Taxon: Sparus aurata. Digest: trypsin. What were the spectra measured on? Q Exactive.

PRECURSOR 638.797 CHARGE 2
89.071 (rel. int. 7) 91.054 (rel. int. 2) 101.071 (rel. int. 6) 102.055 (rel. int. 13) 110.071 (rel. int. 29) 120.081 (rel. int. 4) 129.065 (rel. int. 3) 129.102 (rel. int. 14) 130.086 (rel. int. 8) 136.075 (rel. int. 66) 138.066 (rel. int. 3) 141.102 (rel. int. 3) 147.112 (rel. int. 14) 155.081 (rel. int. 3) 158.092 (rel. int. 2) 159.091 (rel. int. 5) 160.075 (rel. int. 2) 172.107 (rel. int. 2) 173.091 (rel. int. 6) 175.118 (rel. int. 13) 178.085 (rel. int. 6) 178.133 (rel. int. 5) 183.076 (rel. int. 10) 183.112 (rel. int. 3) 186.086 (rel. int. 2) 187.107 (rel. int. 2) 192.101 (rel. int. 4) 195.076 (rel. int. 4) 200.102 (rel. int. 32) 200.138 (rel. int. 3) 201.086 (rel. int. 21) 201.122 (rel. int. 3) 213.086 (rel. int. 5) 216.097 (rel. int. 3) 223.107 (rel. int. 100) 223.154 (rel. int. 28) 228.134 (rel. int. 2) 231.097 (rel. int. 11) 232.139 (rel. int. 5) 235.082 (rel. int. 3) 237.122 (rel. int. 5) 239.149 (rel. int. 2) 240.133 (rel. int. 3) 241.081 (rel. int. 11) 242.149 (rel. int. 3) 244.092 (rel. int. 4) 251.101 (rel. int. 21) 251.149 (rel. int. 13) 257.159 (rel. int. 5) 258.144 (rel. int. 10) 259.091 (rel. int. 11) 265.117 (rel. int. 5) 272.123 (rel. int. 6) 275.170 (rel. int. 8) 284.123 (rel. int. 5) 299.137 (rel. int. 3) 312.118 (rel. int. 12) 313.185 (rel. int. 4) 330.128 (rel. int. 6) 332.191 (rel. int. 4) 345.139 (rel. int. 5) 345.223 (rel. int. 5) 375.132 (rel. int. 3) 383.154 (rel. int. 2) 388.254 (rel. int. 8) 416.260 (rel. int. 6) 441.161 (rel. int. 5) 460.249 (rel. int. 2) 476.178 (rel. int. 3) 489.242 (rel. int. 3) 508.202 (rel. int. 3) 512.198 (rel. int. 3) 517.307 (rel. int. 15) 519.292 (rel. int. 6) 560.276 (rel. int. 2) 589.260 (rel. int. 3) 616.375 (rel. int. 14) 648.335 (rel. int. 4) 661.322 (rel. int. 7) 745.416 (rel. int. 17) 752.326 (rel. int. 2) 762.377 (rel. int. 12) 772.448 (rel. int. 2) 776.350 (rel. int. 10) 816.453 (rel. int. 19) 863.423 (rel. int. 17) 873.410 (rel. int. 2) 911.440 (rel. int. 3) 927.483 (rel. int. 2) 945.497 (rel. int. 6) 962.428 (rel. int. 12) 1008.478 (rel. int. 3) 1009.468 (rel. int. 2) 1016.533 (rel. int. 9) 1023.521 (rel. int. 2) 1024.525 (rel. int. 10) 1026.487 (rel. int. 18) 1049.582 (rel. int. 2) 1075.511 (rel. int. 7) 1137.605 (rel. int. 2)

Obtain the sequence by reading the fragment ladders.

At charge 2+, a precursor m/z of 638.797 gives a neutral mass of 1275.579 Da.

We read the y series from the C-terminus, starting from water plus a proton (19.018):
y1 147.112: +128.094 = K
y2 275.170: +128.058 = Q
y3 388.254: +113.084 = L/I
y4 519.292: +131.038 = M
y5 648.335: +129.043 = E
y6 762.377: +114.042 = N
y7 863.423: +101.046 = T
y8 1026.487: +163.064 = Y
Subtract the last y ion from the whole peptide (MH+): 250.10 = possibly S + Y

What the steps support is <250.10>YTNEMLQK; they leave the rest open. L = Leu or Ile.

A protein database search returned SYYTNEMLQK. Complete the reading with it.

250.10 Da is SY, whose residues add up to 250.095.
Its calculated mass is 1275.581 Da, and the precursor gives 1275.579.

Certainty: very high
Annotated peaks: a2 (223.107) | immonium Y (136.075) | b2 (251.101) | y8 (1026.487) | y7 (863.423) | y1-H2O (129.102) | y1 (147.112) | immonium E (102.055) | y6 (762.377) | y2-NH3 (258.144) | y3 (388.254) | y1-NH3 (130.086) | y2 (275.170) | immonium Q (101.071) | y4 (519.292) | int(TNE) (345.139) | y2-H2O (257.159) | y5 (648.335) | int(NEM) (375.132) | int(TNEM) (476.178) | y8-H2O (1008.478) | int(YTNE) (508.202) | y8-NH3 (1009.468)
Apparently also in the isolation window: EEAEAEVTALGR (2+), giving y1 (175.118) | y2 (232.139) | b2 (259.091) | b3 (330.128) | y3 (345.223) | y4 (416.260) | y5 (517.307) | y6 (616.375) | y7 (745.416) | y8 (816.453) | y9 (945.497) | y10 (1016.533)